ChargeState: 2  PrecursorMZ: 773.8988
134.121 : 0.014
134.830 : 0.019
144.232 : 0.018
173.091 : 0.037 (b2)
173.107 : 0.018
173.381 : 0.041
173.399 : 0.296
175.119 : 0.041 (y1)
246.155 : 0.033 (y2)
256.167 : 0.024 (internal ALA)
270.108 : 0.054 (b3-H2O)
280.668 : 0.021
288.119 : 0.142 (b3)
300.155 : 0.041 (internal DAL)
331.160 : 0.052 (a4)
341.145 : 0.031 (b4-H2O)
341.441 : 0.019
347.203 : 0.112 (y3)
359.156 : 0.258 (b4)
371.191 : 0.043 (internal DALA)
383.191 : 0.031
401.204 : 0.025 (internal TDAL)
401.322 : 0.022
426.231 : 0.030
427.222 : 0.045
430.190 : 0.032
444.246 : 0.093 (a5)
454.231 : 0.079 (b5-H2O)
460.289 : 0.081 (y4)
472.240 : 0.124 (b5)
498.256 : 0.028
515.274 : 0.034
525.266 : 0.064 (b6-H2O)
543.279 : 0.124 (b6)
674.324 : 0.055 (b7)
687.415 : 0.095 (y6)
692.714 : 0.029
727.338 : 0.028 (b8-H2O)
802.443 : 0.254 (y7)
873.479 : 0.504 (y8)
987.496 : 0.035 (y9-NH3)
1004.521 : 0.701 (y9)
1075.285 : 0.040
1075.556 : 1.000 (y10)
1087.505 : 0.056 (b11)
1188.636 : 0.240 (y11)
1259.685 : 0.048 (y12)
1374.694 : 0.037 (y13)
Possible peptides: {"ATDALAMADNIITAR": "99%"}
Modified residues: none; Calculated monoisotopic mass: 1545.7821 Da; Precursor mass error: +0.6 ppm; Bond coverage: 12 of 14; Source protein: Putative glutamine synthetase 2 (glnA2, A0A0D8FVH3); Protein positions: 197-211

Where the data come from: Sample source (organism): Ferrimicrobium acidiphilum DSM 19497. Conditions of this sample: run type: fraction series; strain: DSM 19497; material: cells; fraction: basic reverse phase fraction 10. Enzyme: trypsin. Fragmentation by HCD; spectra measured on Orbitrap Fusion.